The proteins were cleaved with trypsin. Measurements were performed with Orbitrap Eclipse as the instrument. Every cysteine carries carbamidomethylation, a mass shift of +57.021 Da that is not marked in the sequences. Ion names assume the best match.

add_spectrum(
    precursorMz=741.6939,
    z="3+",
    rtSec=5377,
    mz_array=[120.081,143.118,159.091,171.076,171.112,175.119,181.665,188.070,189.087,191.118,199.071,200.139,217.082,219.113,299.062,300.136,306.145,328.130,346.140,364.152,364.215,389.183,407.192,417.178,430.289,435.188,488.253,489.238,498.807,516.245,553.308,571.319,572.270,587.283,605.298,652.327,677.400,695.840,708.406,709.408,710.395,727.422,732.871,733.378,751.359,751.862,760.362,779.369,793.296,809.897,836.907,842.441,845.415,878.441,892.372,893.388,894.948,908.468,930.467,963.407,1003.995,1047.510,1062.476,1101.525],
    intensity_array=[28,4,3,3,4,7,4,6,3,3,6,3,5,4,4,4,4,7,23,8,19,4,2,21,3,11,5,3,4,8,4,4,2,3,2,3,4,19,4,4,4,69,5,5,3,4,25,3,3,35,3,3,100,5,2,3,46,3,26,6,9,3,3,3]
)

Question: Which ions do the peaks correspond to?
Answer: 845.42: y15²⁺ | 727.42: y6 | 894.95: y16²⁺ | 809.90: y14²⁺ | 120.08: F immonium | 930.47: y17²⁺ | 760.36: y13²⁺ | 346.14: b3-H2O | 417.18: b4-H2O | 364.22: y6²⁺ | 695.84: y12²⁺ | 435.19: b4 | 1004.00: y18²⁺ | 516.25: b5-H2O | 364.15: b3 | 175.12: y1 | 199.07: b2-H2O | 217.08: b2 | 553.31: int. PAEVR | 710.40: y6-NH3 | 171.11: int. AV | 709.41: y6-H2O | 143.12: int. AV-CO | 219.11: int. FA | 751.86: y13-H2O²⁺ iso1 | 306.15: int. SFA | 430.29: y3 | 1047.51: y19²⁺ | 189.09: a2 | 191.12: int. FA-CO | 1101.53: y9-NH3 | 836.91: y15-NH3²⁺ | 751.36: y13-H2O²⁺ | 587.28: b6-H2O | 652.33: y11²⁺ | 605.30: b6 | 407.19: a4

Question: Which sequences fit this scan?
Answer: ESFAVAVESNAFEDPAEVRR
ID confidence: 0.99

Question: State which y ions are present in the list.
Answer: y1, y3, y6, y11, y12, y13, y14, y15, y16, y17, y18 and y19.

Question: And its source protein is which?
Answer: Putative ligase Rv1013 (pks16, O05598), residues 479 to 498.

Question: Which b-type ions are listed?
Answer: b2, b3, b4 and b6.

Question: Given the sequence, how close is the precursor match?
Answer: The error is -0.2 ppm relative to the theoretical m/z of 741.6941.